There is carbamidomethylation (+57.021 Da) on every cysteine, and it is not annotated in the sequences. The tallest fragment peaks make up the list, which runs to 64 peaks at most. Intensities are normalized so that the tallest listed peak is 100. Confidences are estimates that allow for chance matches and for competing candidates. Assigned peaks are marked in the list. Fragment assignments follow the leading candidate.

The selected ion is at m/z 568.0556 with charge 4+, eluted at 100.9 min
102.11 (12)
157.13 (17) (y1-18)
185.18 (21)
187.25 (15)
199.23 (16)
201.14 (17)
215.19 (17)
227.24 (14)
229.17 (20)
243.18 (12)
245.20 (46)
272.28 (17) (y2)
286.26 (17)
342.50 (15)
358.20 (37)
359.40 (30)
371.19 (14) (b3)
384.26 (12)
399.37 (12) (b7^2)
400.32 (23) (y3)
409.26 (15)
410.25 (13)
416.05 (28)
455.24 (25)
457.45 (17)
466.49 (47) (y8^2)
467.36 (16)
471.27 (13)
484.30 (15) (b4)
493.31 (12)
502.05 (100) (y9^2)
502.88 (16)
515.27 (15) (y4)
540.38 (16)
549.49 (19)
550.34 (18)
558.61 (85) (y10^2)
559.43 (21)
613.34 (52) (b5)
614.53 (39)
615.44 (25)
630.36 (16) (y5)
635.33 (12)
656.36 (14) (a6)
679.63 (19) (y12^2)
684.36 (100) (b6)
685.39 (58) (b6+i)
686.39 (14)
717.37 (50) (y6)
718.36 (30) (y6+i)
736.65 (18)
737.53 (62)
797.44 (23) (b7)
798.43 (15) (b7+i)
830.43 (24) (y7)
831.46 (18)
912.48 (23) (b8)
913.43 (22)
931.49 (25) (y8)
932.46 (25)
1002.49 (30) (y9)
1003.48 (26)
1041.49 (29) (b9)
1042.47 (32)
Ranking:
1) VRDIEALDELLATLSDDKPR (confidence 99%)
PTMs: none
Molecular formula: C97H165N27O35
Calculated mass: 2268.1961 Da
Error: -1.3 ppm
Bonds covered: 16 of 19
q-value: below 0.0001
Order not shown by the fragments: V1-D3, P19-R20

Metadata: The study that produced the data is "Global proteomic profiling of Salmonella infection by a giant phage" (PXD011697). Sample details: organism: Salmonella enterica serovar Typhimurium; material: cells; medium: M9CA medium with glucose. Proteins were proteolysed with trypsin. The mass spectrometer used for acquisition was Orbitrap Fusion Lumos. Fragment tolerance: 0.5 m/z.